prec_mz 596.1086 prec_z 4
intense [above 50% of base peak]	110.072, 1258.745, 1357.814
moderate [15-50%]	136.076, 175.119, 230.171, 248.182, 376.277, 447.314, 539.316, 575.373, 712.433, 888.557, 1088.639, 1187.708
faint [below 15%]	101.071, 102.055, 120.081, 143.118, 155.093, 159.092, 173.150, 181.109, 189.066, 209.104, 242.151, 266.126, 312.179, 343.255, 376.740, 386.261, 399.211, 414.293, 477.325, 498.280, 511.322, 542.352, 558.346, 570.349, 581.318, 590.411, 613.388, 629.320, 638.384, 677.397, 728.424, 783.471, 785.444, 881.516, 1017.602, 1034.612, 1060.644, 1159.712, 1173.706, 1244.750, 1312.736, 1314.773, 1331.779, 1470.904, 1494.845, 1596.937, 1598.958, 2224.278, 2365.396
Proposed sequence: (+229.16)-SK(+229.16)VDEAVAVLQAHQAK(+229.16)
Conf.: 99%
Lower-ranked matches: none
Molecular formula: C97[13C]12H184N25[15N]3O30
Calculated monoisotopic mass: 2380.4047 Da
Precursor mass error: +0.3 ppm
Matched intensity: 67%
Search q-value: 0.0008
Labelled peaks: 101.071 imm. Q, 102.055 imm. E, 110.072 imm. H, 181.109 internal AH-CO, 209.104 internal AH, 230.171 whole tag, 242.151 internal LQ, 266.126 internal HQ, 376.277 y1, 447.314 y2, 558.346 y3-NH3, 575.373 y3, 712.433 y4, 783.471 y5, 888.557 b4, 1017.602 b5, 1060.644 a6, 1088.639 b6, 1159.712 a7, 1187.708 b7, 1258.745 b8, 1357.814 b9, 1470.904 b10, 1598.958 b11

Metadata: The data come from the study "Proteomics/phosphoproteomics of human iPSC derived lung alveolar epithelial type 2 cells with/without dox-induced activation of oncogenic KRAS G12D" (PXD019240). Species of origin: Homo sapiens. Sample details: strain: iPSC line with NKX2-1 GFP and SFTPC tdTomato reporters; material: iPSC-derived alveolar epithelial type 2 cells; genotype: doxycycline-inducible KRAS G12D in AAVS1; extract: whole proteome; tmt mix: doxycycline vs vehicle. Digestion was done with trypsin. The instrument was Q Exactive HF-X. Fragments with a clear isotope pattern were recalculated as singly charged ions.